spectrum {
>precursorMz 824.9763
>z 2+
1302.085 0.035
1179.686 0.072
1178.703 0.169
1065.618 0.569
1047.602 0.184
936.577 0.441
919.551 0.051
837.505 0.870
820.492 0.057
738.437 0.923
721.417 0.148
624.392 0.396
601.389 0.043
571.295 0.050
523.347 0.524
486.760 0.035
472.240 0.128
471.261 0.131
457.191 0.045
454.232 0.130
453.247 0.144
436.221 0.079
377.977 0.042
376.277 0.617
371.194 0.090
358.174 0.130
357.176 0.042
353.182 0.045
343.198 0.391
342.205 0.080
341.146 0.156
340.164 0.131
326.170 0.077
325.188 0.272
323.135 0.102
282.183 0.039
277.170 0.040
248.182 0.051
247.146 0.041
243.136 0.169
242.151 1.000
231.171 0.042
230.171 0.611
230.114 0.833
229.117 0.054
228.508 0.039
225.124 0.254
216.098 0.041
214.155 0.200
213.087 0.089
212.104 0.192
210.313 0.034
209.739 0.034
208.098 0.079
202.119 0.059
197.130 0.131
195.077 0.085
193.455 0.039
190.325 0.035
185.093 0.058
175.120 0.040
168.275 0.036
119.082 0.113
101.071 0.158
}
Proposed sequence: IQTQIEVVNTFK[+229.1629]
Estimated confidence: 99%
Precursor error: -1.1 ppm
Explained intensity: 85%
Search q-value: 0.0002
Protein match: Calcium-transporting ATPase (Atp2b2, S4R1C4)
Location: 1092-1103
Protein's organism: Mus musculus
Residues the ladder does not order: I1-Q2
Assignments:
376.277: y1 +K[+229.1629]
523.347: y2 +F
624.392: y3 +T
738.437: y4 +N
837.505: y5 +V
936.577: y6 +V
1065.618: y7 +E
1178.703: y8 +I
242.151: b2 +IQ
343.198: b3 +T
471.261: b4 +Q
721.417: y4-NH3
919.551: y6-NH3
1047.602: y7-H2O
225.124: b2-NH3
325.188: b3-H2O
326.170: b3-NH3
453.247: b4-H2O
454.232: b4-NH3
214.155: a2
202.119: internal QT-CO
212.104: internal QT-H2O
216.098: internal NT
230.114: internal QT
243.136: internal IE
340.164: internal QTQ-H2O
342.205: internal IEV
353.182: internal QIE-H2O
358.174: internal QTQ
371.194: internal QIE
472.240: internal TQIE
101.071: Imm-Q
230.171: tag ion

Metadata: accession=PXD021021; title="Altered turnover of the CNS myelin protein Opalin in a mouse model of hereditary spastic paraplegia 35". The origin of the sample is Mus musculus. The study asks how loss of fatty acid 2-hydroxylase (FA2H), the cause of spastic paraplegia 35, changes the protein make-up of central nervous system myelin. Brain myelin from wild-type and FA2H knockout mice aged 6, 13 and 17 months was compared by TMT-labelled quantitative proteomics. Sample details: material: brain myelin; mixed conditions: wild type and FA2H knockout at 6, 13 and 17 months. The enzyme used for digestion was trypsin. Source instrument: LTQ Orbitrap Velos. Fragment m/z values are singly charged equivalents where a charge could be assigned, and as recorded otherwise.